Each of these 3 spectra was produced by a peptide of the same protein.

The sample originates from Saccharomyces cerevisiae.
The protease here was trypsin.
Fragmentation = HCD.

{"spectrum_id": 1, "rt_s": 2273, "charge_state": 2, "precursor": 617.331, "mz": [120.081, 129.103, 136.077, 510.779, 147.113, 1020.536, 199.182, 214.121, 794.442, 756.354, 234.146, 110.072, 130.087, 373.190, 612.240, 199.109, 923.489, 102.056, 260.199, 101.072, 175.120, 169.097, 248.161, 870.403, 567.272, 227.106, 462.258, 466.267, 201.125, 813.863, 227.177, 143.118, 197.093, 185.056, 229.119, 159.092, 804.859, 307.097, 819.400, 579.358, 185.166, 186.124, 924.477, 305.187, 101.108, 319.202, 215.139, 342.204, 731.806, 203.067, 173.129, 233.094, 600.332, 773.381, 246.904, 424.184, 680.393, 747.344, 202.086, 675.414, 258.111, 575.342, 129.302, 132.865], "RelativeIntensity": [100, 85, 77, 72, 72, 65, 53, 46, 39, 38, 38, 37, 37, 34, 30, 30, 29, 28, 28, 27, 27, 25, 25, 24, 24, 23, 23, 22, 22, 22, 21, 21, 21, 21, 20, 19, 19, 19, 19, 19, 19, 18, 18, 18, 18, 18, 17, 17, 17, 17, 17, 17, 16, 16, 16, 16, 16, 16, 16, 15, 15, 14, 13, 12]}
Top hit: VNPENTLFATK [high, 99%]
Fragment annotation:
147.113: y1
248.161: y2
319.202: y3
466.267: y4
579.358: y5
680.393: y6
794.442: y7
923.489: y8
1020.536: y9
510.779: y9++
214.121: b2
129.103: y1-H2O
130.087: y1-NH3
197.093: b2-NH3
186.124: a2
101.108: imm K
102.056: imm E
120.081: imm F

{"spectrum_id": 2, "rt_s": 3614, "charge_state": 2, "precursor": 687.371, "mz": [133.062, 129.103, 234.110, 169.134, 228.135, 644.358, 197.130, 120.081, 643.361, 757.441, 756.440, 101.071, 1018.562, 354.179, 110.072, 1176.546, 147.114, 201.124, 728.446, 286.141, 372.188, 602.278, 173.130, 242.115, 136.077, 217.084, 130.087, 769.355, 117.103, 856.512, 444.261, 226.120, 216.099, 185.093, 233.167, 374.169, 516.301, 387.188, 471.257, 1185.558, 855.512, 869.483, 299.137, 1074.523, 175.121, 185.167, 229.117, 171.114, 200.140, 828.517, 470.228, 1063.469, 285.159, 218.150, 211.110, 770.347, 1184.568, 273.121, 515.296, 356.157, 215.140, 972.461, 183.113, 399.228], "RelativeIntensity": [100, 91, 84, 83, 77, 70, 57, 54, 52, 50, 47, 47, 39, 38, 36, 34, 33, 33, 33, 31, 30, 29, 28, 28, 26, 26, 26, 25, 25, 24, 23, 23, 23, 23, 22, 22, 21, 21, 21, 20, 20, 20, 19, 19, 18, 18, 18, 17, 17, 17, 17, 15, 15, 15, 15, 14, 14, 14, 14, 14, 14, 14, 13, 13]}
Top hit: VQGSVIGIDLGTTN [high, 99%]
Fragment annotation:
133.062: y1
234.110: y2
228.135: b2
285.159: b3
372.188: b4
471.257: b5
869.483: b9
216.099: y2-H2O
217.084: y2-NH3
374.169: y4-H2O
602.278: y6-H2O
211.110: b2-NH3
354.179: b4-H2O
200.140: a2
273.121: int. QGS
286.141: int. GID
387.188: int. DLGT
399.228: int. IGID
101.071: imm Q

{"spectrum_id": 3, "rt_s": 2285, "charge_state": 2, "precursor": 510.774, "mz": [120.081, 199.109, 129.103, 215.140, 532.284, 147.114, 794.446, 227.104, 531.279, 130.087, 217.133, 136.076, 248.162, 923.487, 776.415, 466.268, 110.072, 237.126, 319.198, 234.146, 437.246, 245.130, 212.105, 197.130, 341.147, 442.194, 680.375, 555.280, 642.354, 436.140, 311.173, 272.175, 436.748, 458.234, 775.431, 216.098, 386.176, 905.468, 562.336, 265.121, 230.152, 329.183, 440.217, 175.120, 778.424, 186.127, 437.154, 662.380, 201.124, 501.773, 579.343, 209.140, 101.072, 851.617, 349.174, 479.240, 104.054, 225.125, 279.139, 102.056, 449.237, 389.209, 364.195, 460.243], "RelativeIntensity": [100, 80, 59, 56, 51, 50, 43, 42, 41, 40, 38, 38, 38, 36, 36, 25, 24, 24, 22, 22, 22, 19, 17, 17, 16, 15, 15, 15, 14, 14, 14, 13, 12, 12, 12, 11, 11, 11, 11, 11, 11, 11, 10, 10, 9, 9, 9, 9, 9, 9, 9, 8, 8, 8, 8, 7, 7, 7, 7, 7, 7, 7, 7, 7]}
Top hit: PENTLFATK [high, 99%]
Fragment annotation:
147.114: y1
248.162: y2
319.198: y3
466.268: y4
794.446: y7
923.487: y8
227.104: b2
341.147: b3
442.194: b4
555.280: b5
129.103: y1-H2O
130.087: y1-NH3
230.152: y2-H2O
449.237: y4-NH3
225.125: y4-NH3++
389.209: y7-NH3++
905.468: y8-H2O
199.109: a2
501.773: p-H2O++
197.130: int. TL-H2O
215.140: int. TL
216.098: int. NT
311.173: int. NTL-H2O
329.183: int. NTL
102.056: imm E
120.081: imm F

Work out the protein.
Import motor subunit, mitochondrial (SSC1, P0CS90).

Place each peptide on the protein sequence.
VQGSVIGIDLGTTN (28-41), VNPENTLFATK (88-98), PENTLFATK (90-98).

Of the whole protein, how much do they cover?
The protein has 654 residues and they cover 25 of them (4%).